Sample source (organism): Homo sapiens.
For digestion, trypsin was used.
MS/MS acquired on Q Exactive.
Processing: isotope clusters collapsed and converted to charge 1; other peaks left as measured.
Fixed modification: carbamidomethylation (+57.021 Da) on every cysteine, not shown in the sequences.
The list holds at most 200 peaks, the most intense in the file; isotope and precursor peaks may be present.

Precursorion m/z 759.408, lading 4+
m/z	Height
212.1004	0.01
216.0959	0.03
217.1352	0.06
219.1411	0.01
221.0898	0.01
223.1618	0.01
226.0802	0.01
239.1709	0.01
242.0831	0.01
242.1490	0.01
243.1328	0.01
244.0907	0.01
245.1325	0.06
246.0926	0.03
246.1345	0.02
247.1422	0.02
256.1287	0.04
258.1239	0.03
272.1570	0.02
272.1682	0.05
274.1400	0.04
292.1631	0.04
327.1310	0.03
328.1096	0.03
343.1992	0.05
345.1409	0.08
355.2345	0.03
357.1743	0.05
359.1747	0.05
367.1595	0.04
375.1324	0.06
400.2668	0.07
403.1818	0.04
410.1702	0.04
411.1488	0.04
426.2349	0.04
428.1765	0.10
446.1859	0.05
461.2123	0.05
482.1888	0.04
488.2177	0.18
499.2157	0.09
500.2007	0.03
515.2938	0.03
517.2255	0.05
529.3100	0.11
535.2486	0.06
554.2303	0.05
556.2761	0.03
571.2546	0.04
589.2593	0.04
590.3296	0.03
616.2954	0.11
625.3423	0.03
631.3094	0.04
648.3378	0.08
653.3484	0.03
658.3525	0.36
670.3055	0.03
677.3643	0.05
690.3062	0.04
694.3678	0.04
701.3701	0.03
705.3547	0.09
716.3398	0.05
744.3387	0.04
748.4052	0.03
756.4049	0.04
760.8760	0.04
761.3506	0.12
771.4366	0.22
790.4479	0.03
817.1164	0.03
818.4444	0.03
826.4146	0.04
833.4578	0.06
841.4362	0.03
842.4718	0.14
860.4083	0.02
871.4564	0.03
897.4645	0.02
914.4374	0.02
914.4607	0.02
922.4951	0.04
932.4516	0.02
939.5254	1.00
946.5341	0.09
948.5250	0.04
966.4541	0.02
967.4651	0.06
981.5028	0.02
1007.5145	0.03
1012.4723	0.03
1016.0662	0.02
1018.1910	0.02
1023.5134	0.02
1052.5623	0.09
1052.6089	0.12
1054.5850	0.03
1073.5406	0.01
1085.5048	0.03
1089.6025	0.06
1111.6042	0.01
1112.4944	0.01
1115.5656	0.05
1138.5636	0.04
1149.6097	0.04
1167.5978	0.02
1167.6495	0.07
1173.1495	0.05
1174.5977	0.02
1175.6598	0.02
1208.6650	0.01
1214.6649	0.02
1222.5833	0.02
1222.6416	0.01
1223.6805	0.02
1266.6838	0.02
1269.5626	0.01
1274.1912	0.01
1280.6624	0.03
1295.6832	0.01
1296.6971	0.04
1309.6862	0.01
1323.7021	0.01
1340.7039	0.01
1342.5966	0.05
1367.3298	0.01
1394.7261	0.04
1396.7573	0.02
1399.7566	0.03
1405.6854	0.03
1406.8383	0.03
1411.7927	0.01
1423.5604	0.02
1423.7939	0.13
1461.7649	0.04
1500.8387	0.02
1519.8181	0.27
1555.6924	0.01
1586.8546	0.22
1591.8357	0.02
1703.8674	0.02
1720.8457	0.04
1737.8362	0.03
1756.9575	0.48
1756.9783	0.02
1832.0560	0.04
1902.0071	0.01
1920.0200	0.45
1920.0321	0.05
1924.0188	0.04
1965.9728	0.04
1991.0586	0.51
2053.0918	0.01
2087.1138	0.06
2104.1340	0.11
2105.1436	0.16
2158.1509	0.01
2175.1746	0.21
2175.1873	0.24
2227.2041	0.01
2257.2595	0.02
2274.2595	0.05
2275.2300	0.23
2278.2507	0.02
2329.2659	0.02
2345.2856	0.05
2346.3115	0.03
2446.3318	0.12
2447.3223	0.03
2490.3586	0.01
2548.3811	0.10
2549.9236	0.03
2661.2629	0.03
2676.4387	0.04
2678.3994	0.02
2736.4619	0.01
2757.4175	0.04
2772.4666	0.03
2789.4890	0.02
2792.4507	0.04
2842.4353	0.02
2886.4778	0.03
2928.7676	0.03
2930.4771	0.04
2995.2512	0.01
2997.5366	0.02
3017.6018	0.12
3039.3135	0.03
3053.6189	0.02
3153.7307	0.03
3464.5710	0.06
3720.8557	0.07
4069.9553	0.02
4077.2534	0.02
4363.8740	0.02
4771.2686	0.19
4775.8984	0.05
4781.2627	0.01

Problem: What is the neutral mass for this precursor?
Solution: By the relation M = (m/z − 1.00728) × 4, M is 3033.603 Da.

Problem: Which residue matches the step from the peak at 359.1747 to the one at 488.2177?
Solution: Difference 129.0430, in line with glutamate (E) (residue mass 129.0426).

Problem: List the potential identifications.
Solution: LMNETTAVALAYGIYKQDLPALEEKPR
Probability: 99%
Competing matches: none

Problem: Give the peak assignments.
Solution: y_2 at 272.17 | y_3 at 400.27 | y_4 at 529.31 | y_5 at 658.35 | y_6 at 771.44 | y_7 at 842.47 | y_8 at 939.53 | y_9 at 1052.61 | y_11 at 1295.68 | y_12 at 1423.79 | y_13 at 1586.85 | y_15 at 1756.96 | y_16 at 1920.02 | y_17 at 1991.06 | y_18 at 2104.13 | y_19 at 2175.17 | y_20 at 2274.26 | y_21 at 2345.29 | y_21²⁺ at 1173.15 | y_22 at 2446.33 | y_22²⁺ at 1223.68 | y_23²⁺ at 1274.19 | y_24 at 2676.44 | b_2 at 245.13 | b_3 at 359.17 | b_4 at 488.22 | b_5 at 589.26 | b_6 at 690.31 | b_7 at 761.35 | b_11 at 1115.57 | y_8-NH3 at 922.50 | y_16-H2O at 1902.01 | y_18-NH3 at 2087.11 | y_19-NH3 at 2158.15 | y_22-H2O²⁺ at 1214.66 | y_25-H2O at 2772.47 | b_5-H2O at 571.25 | b_9-NH3 at 914.44 | b_18-NH3 at 1965.97 | a_2 at 217.14 | int NE-CO at 216.10 | int YG at 221.09 | int NE-H2O at 226.08 | int AVA at 242.15 | int LE at 243.13 | int NE at 244.09 | int MN at 246.09 | int TTA-H2O at 256.13 | int TTA at 274.14 | int YK at 292.16 | int NET-H2O at 327.13 | int TAVA at 343.20 | int NET at 345.14 | int AVAL at 355.23 | int QDL at 357.17 | int MNE at 375.13 | int ETTA at 403.18 | int NETT at 446.19 | int YKQD at 535.25 | b_2 iso1 at 246.13 | y_18 iso1 at 2105.14 | y_22 iso1 at 2447.32